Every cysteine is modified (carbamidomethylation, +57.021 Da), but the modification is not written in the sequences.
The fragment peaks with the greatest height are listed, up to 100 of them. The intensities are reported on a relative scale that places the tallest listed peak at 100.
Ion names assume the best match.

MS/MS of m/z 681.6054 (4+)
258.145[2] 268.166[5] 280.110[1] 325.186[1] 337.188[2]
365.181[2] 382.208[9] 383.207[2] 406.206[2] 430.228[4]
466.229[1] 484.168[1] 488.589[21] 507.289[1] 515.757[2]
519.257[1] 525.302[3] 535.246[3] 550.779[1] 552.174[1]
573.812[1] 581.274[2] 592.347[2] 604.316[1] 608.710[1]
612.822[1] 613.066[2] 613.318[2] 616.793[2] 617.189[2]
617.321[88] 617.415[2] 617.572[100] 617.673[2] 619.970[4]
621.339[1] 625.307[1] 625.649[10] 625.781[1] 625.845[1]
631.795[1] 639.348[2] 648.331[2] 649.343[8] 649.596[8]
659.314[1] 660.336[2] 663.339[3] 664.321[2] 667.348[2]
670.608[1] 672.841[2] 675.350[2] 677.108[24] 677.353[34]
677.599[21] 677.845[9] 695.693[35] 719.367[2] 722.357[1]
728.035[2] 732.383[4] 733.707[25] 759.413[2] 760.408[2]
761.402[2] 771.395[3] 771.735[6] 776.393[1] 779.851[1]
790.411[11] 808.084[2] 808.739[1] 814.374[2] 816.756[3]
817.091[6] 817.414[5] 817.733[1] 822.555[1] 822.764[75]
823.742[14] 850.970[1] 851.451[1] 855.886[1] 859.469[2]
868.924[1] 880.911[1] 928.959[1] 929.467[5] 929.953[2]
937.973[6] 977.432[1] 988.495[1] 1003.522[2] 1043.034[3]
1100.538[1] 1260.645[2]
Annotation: 732.383 y13^2 | 488.589 y13^3 | 937.973 y18^2 | 625.649 y18^3 | 663.339 y19^3 | 1043.034 y20^2 | 695.693 y20^3 | 733.707 y21^3 | 771.395 y22^3 | 790.411 y23^3 | 822.764 y24^3 | 617.321 y24^4 | 649.343 y25^4 | 258.145 b2 | 525.302 b5 | 639.348 b6 | 1260.645 b13 | 928.959 y18-18^2 | 929.467 y18-17^2 | 337.188 b3-18 | 507.289 b5-18 | 621.339 b6-18 | 719.367 b7-17 | 677.108 parent-18^4 | 677.353 parent-17^4 | 268.166 int(PGI) | 325.186 int(INP) | 382.208 int(PGIN) | 592.347 int(PGINPL) | 617.572 y24^4 M+1 | 649.596 y25^4 M+1 | 677.599 parent-17^4 M+1 | 677.845 parent-17^4 M+2 | 771.735 y22^3 M+1
Leading candidate: EKPGINPLPAGADGRPAGYREFGTPR (strong)
Modified residues: none
Formula: C120H187N37O36
Calculated monoisotopic mass: 2722.3939 Da
Bond coverage: 9 of 25
Observed mass: 2722.392 Da
Residues whose order the peaks leave open: P9-D13, G14-R26

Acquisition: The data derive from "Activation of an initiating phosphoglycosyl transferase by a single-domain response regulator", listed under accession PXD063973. Taxonomy: Myxococcus xanthus DK 1622. Protein digestion was performed with trypsin. Instrument = Orbitrap Exploris 480; fragmentation = HCD.